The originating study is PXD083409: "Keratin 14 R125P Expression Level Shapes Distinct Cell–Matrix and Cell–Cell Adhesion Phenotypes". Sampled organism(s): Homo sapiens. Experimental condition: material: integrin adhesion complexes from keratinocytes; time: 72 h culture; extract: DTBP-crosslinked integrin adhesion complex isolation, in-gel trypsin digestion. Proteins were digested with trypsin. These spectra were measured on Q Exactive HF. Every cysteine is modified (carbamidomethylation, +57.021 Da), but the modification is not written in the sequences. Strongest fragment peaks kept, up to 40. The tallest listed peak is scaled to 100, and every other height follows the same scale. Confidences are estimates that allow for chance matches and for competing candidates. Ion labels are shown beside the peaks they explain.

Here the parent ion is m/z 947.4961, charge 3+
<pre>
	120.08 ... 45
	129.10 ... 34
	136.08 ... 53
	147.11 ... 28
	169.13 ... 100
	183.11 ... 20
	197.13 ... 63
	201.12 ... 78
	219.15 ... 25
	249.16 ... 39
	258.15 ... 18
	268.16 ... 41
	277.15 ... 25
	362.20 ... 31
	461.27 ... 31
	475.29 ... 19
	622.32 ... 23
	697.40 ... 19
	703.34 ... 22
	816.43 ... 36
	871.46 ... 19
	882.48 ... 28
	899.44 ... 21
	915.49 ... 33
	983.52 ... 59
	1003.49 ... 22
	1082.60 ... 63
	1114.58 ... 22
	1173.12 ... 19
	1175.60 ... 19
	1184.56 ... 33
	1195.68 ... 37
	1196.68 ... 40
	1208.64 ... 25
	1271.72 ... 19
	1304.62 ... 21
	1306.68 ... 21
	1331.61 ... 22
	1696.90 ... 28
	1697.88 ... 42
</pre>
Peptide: no confident match